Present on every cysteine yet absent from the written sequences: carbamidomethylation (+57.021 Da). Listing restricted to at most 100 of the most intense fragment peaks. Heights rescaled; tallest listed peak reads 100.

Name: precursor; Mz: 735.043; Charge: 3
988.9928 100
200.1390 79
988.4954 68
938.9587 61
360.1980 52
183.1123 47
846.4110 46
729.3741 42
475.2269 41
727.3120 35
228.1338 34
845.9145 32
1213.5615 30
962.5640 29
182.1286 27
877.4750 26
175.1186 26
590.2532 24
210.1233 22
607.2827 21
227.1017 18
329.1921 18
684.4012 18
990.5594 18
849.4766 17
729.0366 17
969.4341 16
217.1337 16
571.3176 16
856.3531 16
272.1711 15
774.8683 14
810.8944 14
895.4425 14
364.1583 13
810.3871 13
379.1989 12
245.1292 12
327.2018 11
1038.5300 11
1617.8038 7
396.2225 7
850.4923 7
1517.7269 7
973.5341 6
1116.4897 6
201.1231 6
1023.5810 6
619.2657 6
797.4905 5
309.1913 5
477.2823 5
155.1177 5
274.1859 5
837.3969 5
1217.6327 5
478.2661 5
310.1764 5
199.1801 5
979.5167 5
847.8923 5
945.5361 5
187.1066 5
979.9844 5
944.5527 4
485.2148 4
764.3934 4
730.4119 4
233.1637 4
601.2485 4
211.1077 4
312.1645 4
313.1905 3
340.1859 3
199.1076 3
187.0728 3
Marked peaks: none
Proposed sequence: no confident match

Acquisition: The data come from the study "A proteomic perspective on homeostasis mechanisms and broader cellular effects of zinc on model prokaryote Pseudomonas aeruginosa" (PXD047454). The sample comes from Pseudomonas aeruginosa PAO1. The sample: material: cells; medium: M9 minimal medium; time: 16 h (mid-log phase). Peptides were produced with trypsin as the protease. Spectra from Q Exactive.